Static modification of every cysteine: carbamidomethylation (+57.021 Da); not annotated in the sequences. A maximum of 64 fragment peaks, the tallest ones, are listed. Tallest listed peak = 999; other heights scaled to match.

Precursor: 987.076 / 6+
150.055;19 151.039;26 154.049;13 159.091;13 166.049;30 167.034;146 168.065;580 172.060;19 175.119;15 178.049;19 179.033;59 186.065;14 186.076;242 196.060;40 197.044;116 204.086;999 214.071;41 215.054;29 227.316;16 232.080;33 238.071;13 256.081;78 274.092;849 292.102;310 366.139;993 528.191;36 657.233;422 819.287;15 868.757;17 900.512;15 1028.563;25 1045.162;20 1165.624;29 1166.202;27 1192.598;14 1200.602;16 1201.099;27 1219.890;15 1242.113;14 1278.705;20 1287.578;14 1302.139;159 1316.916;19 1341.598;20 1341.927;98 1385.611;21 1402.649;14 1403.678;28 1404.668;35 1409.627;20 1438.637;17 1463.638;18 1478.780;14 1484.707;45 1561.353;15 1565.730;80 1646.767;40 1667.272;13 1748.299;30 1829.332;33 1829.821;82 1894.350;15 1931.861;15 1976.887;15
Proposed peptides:
#1 FN[Glycan:HexNAc6Hex7NeuAc4]LTETSEAEIHQSFQHLLR [high, 90%]
Elemental formula: C240H378N40O131 | Calculated monoisotopic mass: 5916.4146 Da | Explained intensity: 79% | Cleavages seen: 6 of 19 | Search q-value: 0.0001 | Observed mass: 5916.412 Da | Stretches of unproven order: F1-E8, A9-E10, S14-L19
What each peak is:
| m/z | ion |
|---|---|
| 168.065 | HexNAc-2H2O oxonium |
| 175.119 | y1 |
| 186.076 | HexNAc-H2O oxonium |
| 204.086 | HexNAc oxonium |
| 274.092 | NeuAc-H2O oxonium |
| 292.102 | NeuAc oxonium |
| 366.139 | HexHexNAc oxonium |
| 528.191 | Hex2HexNAc oxonium |
| 657.233 | HexHexNAcNeuAc oxonium |
| 900.512 | y7 |
| 1028.563 | y8 |
| 1165.624 | y9 |
| 1200.602 | Y0^2+ |
| 1201.099 | Y0^2+ iso1 |
| 1278.705 | y10 |
| 1302.139 | Y1^2+ |
| 1403.678 | Y2^2+ |
| 1478.780 | y12 |
| 1484.707 | Y3^2+ |
| 1565.730 | Y4^2+ |
| 1646.767 | Y5^2+ |

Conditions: Protease: trypsin. The peptide ions were fragmented by HCD.